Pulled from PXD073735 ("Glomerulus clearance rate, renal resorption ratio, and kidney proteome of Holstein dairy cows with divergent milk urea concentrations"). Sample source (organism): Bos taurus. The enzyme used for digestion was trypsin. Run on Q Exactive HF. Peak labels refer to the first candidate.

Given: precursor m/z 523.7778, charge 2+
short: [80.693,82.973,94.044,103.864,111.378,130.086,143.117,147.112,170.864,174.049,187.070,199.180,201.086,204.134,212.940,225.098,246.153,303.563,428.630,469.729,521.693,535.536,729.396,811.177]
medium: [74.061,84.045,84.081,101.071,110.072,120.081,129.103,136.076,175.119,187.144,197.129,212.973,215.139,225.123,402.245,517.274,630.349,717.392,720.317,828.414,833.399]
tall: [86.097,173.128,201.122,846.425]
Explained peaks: y1 +R = 175.119; y3 +NL = 402.245; y4 +D = 517.274; y5 +I = 630.349; y6 +S = 717.392; y7 +E = 846.425; b2 +TV = 201.122; y7-H2O = 828.414; a1 = 74.061; a2 = 173.128; immonium E-H2O = 84.045; immonium L/I = 86.097
Candidate: TVESIDNLR - near certain
Modifications: none
Precursor error: +0.6 ppm
Explained intensity: 58%
Bonds covered: 6 of 8
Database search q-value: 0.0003